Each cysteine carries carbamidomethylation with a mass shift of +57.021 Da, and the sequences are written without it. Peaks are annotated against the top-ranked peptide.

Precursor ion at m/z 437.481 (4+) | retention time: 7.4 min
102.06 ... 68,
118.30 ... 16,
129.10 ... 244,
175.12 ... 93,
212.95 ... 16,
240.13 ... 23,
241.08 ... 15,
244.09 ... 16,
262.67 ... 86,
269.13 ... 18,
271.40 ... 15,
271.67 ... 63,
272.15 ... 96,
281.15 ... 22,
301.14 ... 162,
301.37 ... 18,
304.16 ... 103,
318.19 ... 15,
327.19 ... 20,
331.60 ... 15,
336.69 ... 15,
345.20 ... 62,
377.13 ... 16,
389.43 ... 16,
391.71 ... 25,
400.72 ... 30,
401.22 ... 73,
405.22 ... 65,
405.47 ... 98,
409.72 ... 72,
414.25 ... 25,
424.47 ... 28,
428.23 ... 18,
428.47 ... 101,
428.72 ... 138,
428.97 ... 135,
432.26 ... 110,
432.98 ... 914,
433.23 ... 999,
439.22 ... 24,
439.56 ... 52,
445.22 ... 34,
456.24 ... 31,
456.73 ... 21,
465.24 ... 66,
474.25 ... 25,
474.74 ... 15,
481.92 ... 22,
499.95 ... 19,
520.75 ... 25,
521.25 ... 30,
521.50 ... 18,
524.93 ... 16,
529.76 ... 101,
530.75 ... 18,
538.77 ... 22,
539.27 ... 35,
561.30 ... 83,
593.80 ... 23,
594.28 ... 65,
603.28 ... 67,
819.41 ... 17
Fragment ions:
102.06,a1
175.12,y1
262.67,b4-H2O^2+
269.13,b2-NH3
271.67,b4^2+
272.15,y4-H2O^2+
281.15,y4^2+
304.16,y2
327.19,b5-H2O^2+
336.69,y5-NH3^2+
345.20,y5^2+
391.71,b6-H2O^2+
400.72,b6^2+
405.22,y12^4+
405.47,y12^4+ 13C
409.72,y6^2+
414.25,b3
432.26,y3
432.98,precursor-H2O^4+
433.23,precursor-NH3^4+
439.22,b10^3+
445.22,y10^3+
456.24,b7-H2O^2+
465.24,b7^2+
474.25,y7^2+
481.92,b11^3+
520.75,b8-H2O^2+
521.25,b8-NH3^2+
524.93,b12^3+
529.76,b8^2+
538.77,y8^2+
561.30,y4
593.80,b9^2+
594.28,y9-H2O^2+
603.28,y9^2+
Proposed peptide: ERKKEEEEKEKER
Certainty: 99%
Elemental formula: C71H123N23O28; Intensity explained: 74%; Cleavages seen: 11 of 12; Precursor neutral mass: 1745.895 Da

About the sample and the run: The sample was prepared from Homo sapiens. Digested with trypsin. The peptide ions were fragmented by HCD.